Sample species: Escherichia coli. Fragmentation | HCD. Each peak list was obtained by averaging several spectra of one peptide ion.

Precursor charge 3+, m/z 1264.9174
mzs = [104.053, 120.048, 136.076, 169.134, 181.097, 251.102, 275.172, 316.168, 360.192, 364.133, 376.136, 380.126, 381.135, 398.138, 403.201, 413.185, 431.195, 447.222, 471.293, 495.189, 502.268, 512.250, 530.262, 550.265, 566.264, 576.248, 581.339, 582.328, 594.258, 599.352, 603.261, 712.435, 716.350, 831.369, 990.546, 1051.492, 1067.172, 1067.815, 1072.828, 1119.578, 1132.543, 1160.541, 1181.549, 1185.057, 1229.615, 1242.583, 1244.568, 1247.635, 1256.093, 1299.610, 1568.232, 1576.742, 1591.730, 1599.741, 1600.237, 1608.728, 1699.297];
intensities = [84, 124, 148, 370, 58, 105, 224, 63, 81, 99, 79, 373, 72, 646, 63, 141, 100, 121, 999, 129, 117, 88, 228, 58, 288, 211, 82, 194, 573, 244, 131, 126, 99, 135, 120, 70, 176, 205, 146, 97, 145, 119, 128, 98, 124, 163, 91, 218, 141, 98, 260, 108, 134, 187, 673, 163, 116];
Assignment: YSM[+15.9949]PVPM[+15.9949]MNIIN[+0.9840]GGEHADNNVDIQEFMIQPVGAK
Conf.: medium
Explained peaks: 104.053 immonium M, 136.076 immonium Y, 251.102 b2+, 275.172 y3+, 376.136 int(PM[+15.9949]M), 380.126 b3-H2O+, 381.135 b3-H2O+ isotope, 398.138 b3+, 431.195 b4-CH4SO+, 471.293 y5+, 495.189 b4+, 530.262 b5-CH4SO+, 566.264 a5+, 576.248 b5-H2O+, 582.328 y6-NH3+, 594.258 b5+, 599.352 y6+, 603.261 int(PM[+15.9949]MNI), 712.435 y7+, 716.350 int(PM[+15.9949]MNII), 990.546 y9+, 1119.578 y10+, 1132.543 y31+++, 1181.549 y32+++, 1185.057 y22++, 1229.615 y11-H2O+, 1242.583 y23++, 1247.635 y11+, 1568.232 y29-CH4SO++, 1591.730 y29-NH3++, 1600.237 y29++